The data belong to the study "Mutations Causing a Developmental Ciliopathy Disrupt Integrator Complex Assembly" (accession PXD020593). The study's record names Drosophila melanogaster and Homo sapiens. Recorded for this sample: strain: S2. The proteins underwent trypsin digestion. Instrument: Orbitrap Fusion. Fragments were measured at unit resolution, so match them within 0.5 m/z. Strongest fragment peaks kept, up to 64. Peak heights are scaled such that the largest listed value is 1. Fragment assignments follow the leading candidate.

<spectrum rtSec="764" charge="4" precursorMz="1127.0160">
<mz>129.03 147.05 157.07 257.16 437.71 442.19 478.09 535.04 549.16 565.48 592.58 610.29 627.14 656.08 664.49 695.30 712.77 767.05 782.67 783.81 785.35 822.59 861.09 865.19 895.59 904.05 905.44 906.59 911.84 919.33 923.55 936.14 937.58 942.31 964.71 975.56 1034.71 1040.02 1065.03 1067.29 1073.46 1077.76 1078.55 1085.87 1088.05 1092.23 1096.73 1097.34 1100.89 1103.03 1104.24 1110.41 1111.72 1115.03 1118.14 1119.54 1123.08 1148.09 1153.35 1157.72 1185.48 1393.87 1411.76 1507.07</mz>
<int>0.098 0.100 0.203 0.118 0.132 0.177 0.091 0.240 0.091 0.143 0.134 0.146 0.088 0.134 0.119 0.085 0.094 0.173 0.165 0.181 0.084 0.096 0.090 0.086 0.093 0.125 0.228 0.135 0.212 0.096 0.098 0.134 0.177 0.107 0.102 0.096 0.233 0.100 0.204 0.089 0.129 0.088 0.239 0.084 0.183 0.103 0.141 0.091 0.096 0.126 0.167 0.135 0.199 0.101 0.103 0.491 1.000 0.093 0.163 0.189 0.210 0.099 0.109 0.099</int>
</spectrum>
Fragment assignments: 129.03 (y1-18); 147.05 (y1); 157.07 (a2 or b3^2+); 442.19 (b4); 610.29 (y5); 656.08 (b11^2+); 783.81 (b13^2+); 911.84 (b15^2+); 919.33 (y7-17); 1040.02 (b17^2+); 1104.24 (b18^2+)
First choice: SPQEPQHHQLQQQQQQQQQHNQQQQQQNTYYDFNSK - probable
Modifications: none; Formula: C188H278N64O67; Precursor error: +0.8 ppm; Bond coverage: 8 of 35; Order not shown by the fragments: S1-E4, P5-Q11, Q19-Y31, D32-S35